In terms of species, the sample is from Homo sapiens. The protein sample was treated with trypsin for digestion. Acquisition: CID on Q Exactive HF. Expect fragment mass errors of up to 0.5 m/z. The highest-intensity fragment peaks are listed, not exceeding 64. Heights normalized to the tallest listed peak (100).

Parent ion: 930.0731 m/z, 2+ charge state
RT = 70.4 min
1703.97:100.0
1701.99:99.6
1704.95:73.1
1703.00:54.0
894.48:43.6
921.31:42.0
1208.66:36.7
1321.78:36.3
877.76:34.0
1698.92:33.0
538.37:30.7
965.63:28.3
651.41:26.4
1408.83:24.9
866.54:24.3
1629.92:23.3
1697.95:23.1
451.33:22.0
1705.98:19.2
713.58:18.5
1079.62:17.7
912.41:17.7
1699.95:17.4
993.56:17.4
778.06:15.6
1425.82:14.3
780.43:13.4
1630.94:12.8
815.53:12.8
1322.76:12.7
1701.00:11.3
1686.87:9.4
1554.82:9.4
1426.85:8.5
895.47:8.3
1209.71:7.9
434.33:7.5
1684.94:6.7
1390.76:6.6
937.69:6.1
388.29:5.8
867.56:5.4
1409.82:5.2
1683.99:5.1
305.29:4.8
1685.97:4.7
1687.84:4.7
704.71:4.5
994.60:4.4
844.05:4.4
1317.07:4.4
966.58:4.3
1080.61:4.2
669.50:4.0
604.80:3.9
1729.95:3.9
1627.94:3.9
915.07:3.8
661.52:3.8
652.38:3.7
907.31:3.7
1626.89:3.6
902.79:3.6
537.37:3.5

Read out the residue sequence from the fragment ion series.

Precursor m/z 930.0731 at 2+ works out to 1858.132 Da neutral mass.

The y series is read from the C-terminus and starts from water plus a proton (19.018):
y1 451.33: +432.31 = K(+304.21)
y2 538.37: +87.04 = S
y3 651.41: +113.04 = L/I
y4 780.43: +129.02 = E
y5 894.48: +114.05 = N
y6 993.56: +99.08 = V
y7 1425.82: +432.26 = K(+304.21)
Delta (MH+ - last y): 433.32 = E with the terminal +304.21

b series (read from the N-terminus; start 1.007, a proton):
b2 866.54: +865.53 = maybe E + K(+304.21), after taking off the terminal +304.21; order not shown
b3 965.63: +99.09 = V
b4 1079.62: +113.99 = N
b5 1208.66: +129.04 = E
b6 1321.78: +113.12 = L/I
b7 1408.83: +87.05 = S
Delta (MH+ - H2O - last b): 432.30 = K(+304.21)

The sequence assigned to this spectrum is [+304.2071]-EK[+304.2071]VNELSK[+304.2071], and its computed mass is 1858.135 Da. Caveat: nothing in these steps tells L from I.

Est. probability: 99%
Matched peaks: 894.48 = y5; 921.31 = precursor-H2O^2; 1208.66 = b5; 1321.78 = b6; 538.37 = y2; 965.63 = b3; 651.41 = y3; 1408.83 = b7; 866.54 = b2; 451.33 = y1; 713.58 = y7^2; 1079.62 = b4; 993.56 = y6; 1425.82 = y7; 780.43 = y4; 1322.76 = b6 M+1; 1426.85 = y7 M+1; 895.47 = y5 M+1; 1209.71 = b5 M+1; 1390.76 = b7-H2O; 937.69 = a3; 867.56 = b2 M+1; 1409.82 = b7 M+1; 994.60 = y6 M+1; 966.58 = b3 M+1; 1080.61 = b4 M+1; 604.80 = b5^2; 661.52 = b6^2; 652.38 = y3 M+1